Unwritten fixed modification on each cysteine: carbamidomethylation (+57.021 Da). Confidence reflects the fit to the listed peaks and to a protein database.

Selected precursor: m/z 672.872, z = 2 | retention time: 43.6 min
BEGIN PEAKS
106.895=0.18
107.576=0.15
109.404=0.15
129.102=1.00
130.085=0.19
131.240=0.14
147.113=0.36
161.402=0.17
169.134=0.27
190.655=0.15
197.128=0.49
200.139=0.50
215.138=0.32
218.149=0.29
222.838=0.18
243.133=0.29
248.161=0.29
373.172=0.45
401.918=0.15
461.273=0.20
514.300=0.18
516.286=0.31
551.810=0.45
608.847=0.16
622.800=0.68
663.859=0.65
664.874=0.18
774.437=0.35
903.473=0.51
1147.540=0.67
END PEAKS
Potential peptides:
1. EIAKEAELATAAK - 0.99
PTMs: none
Formula: C58H101N15O21
Calculated mass: 1343.7296 Da
Cleavages seen: 7 of 12
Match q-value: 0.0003
From protein: tRNA-specific 2-thiouridylase MnmA (mnmA, A0ABM5LZ82)
Protein positions: 181-193
Species: Bacillus atrophaeus
What each peak is:
147.113 → y1 +K
218.149 → y2 +A
461.273 → y5 +ATA
774.437 → y8 +AEL
903.473 → y9 +E
516.286 → y10²⁺ +K
551.810 → y11²⁺ +A
243.133 → b2 +EI
129.102 → y1-H2O
130.085 → y1-NH3
200.139 → y2-H2O
215.138 → a2
663.859 → precursor-H2O²⁺

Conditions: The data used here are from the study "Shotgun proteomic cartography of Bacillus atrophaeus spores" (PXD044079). The material is from Bacillus atrophaeus ATCC 9372. Sample details: strain: ATCC 9372; material: spores; extract: SDS-PAGE single band, trypsin digest. The sample was digested using trypsin. Note that the instrument was Q Exactive HF.